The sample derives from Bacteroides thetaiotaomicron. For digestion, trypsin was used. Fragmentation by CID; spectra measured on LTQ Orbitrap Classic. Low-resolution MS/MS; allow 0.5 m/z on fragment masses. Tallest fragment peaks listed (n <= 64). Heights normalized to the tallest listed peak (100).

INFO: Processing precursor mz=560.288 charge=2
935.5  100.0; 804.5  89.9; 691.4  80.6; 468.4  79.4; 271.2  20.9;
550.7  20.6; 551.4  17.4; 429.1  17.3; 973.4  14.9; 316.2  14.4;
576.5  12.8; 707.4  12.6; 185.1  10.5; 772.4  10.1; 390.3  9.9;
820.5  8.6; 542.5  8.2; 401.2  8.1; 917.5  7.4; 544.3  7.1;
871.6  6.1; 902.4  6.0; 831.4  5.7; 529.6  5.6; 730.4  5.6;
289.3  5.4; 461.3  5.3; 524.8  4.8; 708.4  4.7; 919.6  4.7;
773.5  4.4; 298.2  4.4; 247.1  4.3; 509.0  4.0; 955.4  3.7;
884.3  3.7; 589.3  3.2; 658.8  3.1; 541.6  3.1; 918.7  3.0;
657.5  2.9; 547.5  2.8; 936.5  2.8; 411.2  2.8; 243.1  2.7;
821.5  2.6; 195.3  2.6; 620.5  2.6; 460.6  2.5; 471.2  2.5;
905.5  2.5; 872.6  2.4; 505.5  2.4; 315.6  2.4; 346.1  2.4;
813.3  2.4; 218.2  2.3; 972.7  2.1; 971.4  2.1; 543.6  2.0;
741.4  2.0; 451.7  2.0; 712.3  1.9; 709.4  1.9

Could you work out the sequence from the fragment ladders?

Precursor m/z 560.288 at 2+ works out to 1118.561 Da neutral mass.

y ions, from the C-terminus, starting at water plus a proton (19.018):
y2 218.2: +199.2 = a gap, perhaps A + K/Q
y3 289.3: +71.1 = A
y4 390.3: +101.0 = T
y5 461.3: +71.0 = A
y6 576.5: +115.2 = D
y7 691.4: +114.9 = D
y8 804.5: +113.1 = L/I
y9 935.5: +131.0 = M
Beyond the last y ion, up to the whole peptide (MH+): 184.1 = a gap, perhaps A + L/I, or P + S

b-ion series, N-terminus onward, starting at 1.007 (a proton):
b2 185.1: +184.1 = a gap, perhaps A + L/I, or P + S
b3 316.2: +131.1 = M
b4 429.1: +112.9 = L/I
b5 544.3: +115.2 = D
b? 730.4: +186.1 = a gap, perhaps W, or A + D, or E + G, or S + V
b? 831.4: +101.0 = T
b? 902.4: +71.0 = A
b? 973.4: +71.0 = A
Between the last b ion and the whole peptide (MH+ - H2O): 128.2 = K/Q

Result: [184.1]MLDDATAA(K/Q), incomplete where a mass is shown. Read L as L or I.

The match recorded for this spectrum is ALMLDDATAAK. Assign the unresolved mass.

- AL: calculated 184.121, observed 184.1
Total: 1118.564 Da calculated, 1118.561 Da from the precursor.

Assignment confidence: 99%
Peaks accounted for: y2 218.2; y3 289.3; y4 390.3; y5 461.3; y6 576.5; y7 691.4; y8 804.5; y9 935.5; y9++ 468.4; y10++ 524.8; b2 185.1; b3 316.2; b4 429.1; b5 544.3; b7 730.4; b8 831.4; b9 902.4; b10 973.4; y3-H2O 271.2; y9-H2O 917.5; b3-H2O 298.2; b4-H2O 411.2; b7-H2O 712.3; b8-H2O 813.3; b10-H2O 955.4; a4 401.2; prec-H2O++ 551.4; y9-H2O iso1 918.7; y9 iso1 936.5